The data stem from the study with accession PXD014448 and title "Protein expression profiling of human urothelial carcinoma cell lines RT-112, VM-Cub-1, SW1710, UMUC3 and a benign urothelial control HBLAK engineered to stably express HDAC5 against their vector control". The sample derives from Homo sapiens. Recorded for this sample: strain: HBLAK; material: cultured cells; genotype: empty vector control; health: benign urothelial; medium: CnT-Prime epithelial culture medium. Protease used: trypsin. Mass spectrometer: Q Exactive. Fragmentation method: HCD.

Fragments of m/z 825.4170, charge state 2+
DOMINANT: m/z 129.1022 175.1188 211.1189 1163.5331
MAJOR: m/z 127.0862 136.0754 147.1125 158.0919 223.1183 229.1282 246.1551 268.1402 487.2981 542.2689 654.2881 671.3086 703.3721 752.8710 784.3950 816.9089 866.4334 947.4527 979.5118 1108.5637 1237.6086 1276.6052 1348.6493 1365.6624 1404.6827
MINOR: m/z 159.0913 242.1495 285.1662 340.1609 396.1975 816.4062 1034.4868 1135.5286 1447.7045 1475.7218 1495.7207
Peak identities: 175.1188: y1 +R, 246.1551: y2 +A, 487.2981: y4 +LQ, 703.3721: y6 +SE, 866.4334: y7 +Y, 979.5118: y8 +L, 1108.5637: y9 +E, 1237.6086: y10 +E, 1365.6624: y11 +Q, 285.1662: b2 +(+57.02)-AR, 542.2689: b4 +QE, 671.3086: b5 +E, 784.3950: b6 +L, 947.4527: b7 +Y, 1034.4868: b8 +S, 1163.5331: b9 +E, 1276.6052: b10 +L, 1404.6827: b11 +Q, 1475.7218: b12 +A, 158.0919: y1-NH3, 229.1282: y2-NH3, 1348.6493: y11-NH3, 752.8710: y12-NH3++, 268.1402: b2-NH3, 396.1975: b3-NH3, 654.2881: b5-NH3, 1135.5286: a9, 816.4062: precursor-H2O++, 816.9089: precursor-NH3++, 242.1495: int(LQ), 136.0754: immonium Y
Peptide call: (+57.02)-ARQEELYSELQAR (70%)
Precursor neutral mass: 1648.819 Da